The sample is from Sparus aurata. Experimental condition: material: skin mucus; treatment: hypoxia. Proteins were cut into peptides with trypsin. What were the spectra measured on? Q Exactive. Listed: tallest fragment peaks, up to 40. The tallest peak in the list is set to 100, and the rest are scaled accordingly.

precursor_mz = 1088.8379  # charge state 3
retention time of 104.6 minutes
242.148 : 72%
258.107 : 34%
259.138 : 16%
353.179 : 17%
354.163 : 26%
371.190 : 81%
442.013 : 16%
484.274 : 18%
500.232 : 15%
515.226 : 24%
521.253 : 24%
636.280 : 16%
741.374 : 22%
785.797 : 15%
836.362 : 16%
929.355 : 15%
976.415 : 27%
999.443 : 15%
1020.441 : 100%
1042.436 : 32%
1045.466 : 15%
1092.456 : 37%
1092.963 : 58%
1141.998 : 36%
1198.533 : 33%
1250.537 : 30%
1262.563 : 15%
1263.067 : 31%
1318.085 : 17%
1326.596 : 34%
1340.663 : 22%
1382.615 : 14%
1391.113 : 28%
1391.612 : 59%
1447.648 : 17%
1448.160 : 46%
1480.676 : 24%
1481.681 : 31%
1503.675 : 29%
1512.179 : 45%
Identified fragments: [(521.253, "y5"), (636.280, "y6 +D"), (836.362, "y8 +AE"), (1020.441, "y10 +PS"), (1250.537, "y12 +TE"), (976.415, "y18^2"), (1092.456, "y20^2 +TM"), (1141.998, "y21^2 +V"), (1198.533, "y22^2 +I"), (1262.563, "y23^2 +Q"), (1326.596, "y24^2 +Q"), (1391.113, "y25^2 +E"), (1447.648, "y26^2 +L"), (1512.179, "y27^2 +E"), (242.148, "b2 +IQ"), (371.190, "b3 +E"), (484.274, "b4 +L"), (741.374, "b6 +EQ"), (1318.085, "y24-NH3^2"), (1503.675, "y27-NH3^2"), (353.179, "b3-H2O"), (354.163, "b3-NH3"), (258.107, "internal QE"), (500.232, "internal QELE"), (1092.963, "y20^2+i"), (1263.067, "y23^2+i"), (1391.612, "y25^2+i"), (1448.160, "y26^2+i")]
Candidates:
1. IQELEQQIVTMSERDDVTEPSAEDSSEAK | 99%
Modifications: none | Chemical formula: C133H218N36O57S | Matched intensity: 80% | Cleavages seen: 14 of 28 | From protein: Golgin B1 (golgb1, A0A671VXN4) | Precursor neutral mass: 3263.492 Da